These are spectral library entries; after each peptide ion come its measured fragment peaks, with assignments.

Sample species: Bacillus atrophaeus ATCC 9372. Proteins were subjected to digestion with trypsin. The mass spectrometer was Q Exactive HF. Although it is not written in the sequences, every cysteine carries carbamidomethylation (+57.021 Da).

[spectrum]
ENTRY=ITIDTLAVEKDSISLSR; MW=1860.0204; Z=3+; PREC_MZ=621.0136
129.102 622
130.086 153
136.075 174
142.122 329
147.113 192
152.107 108
169.133 125
175.119 220 [y1]
183.148 117
186.124 102
187.090 97
187.143 999 [a2]
187.160 106
197.128 192 [b2-H2O]
201.123 112 [int SI]
204.133 112
215.139 569 [b2]
217.083 92 [int DT]
228.133 207
233.165 109
261.155 373
262.152 128 [y2]
300.153 94 [int AVE]
311.171 137
312.154 186 [int TID-H2O]
329.182 216
330.166 323 [int TID]
400.220 117
401.202 322 [int DTLA]
462.265 343 [y4]
471.226 141
471.295 95
514.283 97
528.316 196
541.163 94
571.283 266
575.349 93 [y5]
600.268 209
602.831 307 [y11 2+]
611.139 90
615.332 94 [p-NH3 3+]
629.399 139
659.370 176 [y12 2+]
662.382 290 [y6]
702.380 96
709.894 281 [y13 2+]
728.460 114
767.406 773 [y14 2+]
770.368 180
777.408 494 [y7]
799.431 918
814.944 140 [y15-H2O 2+]
823.948 831 [y15 2+]
874.471 463 [y16 2+]
885.455 148
905.503 341 [y8]
906.494 206
912.516 123
980.508 181
998.531 97
1013.548 136
1034.546 810 [y9]
1133.614 503 [y10]
1204.650 619 [y11]
Conf.: secure

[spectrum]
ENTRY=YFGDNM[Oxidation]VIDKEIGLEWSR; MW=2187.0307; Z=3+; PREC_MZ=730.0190
169.133 60
175.118 134 [y1]
183.149 166
197.128 101
211.144 87
218.150 112
226.118 49
242.149 53
244.129 55 [int DK]
280.111 68
283.144 999 [a2]
311.138 154 [b2]
339.203 86
361.190 79
421.733 73 [y7-H2O 2+]
434.130 67
444.244 102
448.231 181 [y3]
522.313 180
523.305 62
533.200 54
577.273 184 [y4]
626.323 52
690.359 80 [y5]
696.385 113
722.880 62
747.377 619 [y6]
790.418 67
792.945 73
793.449 77
806.417 86
816.444 67
817.439 67
821.437 82 [y14-CH4SO 2+]
842.459 223 [y7-H2O]
853.430 136 [y14 2+]
860.461 320 [y7]
871.465 52
874.470 85
874.973 159
899.438 65
903.499 61
907.456 471 [y16-CH4SO 2+]
910.939 59 [y15 2+]
919.500 116
930.490 105
930.965 64
931.444 53
939.006 155
939.460 544 [y16 2+]
972.470 55 [y8-NH3]
981.007 101
981.492 190
989.506 266 [y8]
995.544 101
1012.989 176 [y17 2+]
1018.458 75
1117.604 205 [y9]
1119.598 49
1136.645 72
1232.625 280 [y10]
1345.711 224 [y11]
1347.695 59
1444.762 82 [y12]
Conf.: secure